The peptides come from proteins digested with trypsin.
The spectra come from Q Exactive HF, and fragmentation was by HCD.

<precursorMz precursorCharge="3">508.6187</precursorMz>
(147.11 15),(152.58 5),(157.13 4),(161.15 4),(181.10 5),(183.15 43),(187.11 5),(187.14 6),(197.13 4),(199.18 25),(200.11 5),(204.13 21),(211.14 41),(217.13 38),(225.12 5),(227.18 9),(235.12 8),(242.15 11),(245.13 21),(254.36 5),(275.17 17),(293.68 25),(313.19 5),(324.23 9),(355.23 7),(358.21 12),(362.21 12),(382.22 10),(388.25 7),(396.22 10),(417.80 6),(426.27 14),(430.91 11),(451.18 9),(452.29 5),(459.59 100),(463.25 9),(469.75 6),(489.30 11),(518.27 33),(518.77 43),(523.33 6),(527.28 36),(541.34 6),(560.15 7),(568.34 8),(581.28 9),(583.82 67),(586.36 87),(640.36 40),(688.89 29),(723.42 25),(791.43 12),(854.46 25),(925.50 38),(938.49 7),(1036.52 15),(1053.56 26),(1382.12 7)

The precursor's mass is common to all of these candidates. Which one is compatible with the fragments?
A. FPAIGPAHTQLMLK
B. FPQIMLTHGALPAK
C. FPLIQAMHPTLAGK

Choice C, FPLIQAMHPTLAGK.

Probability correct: 99%
Fragment ions: {"y13(3+)": 459.59, "y6": 586.36, "y11(2+)": 583.82, "y10-NH3(2+)": 518.77, "int PL-CO": 183.15, "int PL": 211.14, "y12(2+)": 640.36, "y9": 925.50, "a2": 217.13, "y10(2+)": 527.28, "b9(2+)": 518.27, "y13(2+)": 688.89, "y10": 1053.56, "y7": 723.42, "y8": 854.46, "y6(2+)": 293.68, "int LI-CO": 199.18, "y2": 204.13, "b2": 245.13, "y3": 275.17, "y1": 147.11, "y10-NH3": 1036.52, "int LIQA": 426.27, "b3": 358.21, "y7(2+)": 362.21, "int IQ": 242.15, "y5": 489.30, "int LI": 227.18, "int PLI": 324.23, "y9(2+)": 463.25, "y6-H2O": 568.34, "int HP": 235.12, "int LIQ": 355.23, "y4": 388.25, "b8": 938.49, "int PLIQA": 523.33, "b8(2+)": 469.75, "int PLIQ": 452.29, "y2-NH3": 187.11}